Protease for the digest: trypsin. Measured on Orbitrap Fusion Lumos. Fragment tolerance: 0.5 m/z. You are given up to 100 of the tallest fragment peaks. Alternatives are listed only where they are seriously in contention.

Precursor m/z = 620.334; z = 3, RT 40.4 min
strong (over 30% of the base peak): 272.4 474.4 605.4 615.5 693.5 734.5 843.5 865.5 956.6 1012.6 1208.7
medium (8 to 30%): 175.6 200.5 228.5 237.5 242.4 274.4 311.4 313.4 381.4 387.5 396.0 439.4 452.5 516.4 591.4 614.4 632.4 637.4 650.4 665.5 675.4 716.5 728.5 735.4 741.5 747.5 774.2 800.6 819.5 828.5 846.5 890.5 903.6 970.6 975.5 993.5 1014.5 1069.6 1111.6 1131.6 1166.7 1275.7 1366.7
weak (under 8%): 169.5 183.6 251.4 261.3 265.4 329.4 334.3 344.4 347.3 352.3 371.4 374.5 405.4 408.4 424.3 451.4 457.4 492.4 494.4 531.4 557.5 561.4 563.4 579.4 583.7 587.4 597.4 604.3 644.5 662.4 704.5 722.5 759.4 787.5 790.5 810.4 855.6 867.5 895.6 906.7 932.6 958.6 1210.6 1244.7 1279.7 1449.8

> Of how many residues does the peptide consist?
Peptide length = 17 residues.

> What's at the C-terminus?
The residue is arginine (R).

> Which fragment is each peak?
272.4 y2 | 516.4 y4 | 615.5 y5 | 728.5 y6 | 843.5 y7 | 956.6 y8 | 1069.6 y9 | 1166.7 y10 | 1449.8 y13 | 774.2 y14(2+) | 313.4 b3 | 693.5 b7 | 790.5 b8 | 396.0 b8(2+) | 903.6 b9 | 452.5 b9(2+) | 1131.6 b11 | 1244.7 b12 | 597.4 y5-18 | 716.5 y13-18(2+) | 800.6 y15-18(2+) | 604.3 b6-18 | 605.4 b6-17 | 675.4 b7-18 | 557.5 b11-18(2+) | 665.5 a7

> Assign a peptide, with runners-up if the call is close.
  IQAPPDAPLLDLVEDPR [very high, 99%]

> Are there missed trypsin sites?
There are none.

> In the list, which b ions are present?
b3, b7, b8, b9, b11 and b12.

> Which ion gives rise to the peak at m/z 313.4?
At m/z 313.4 the ion is b3, which denotes the first 3 residues (IQA), charge 1+.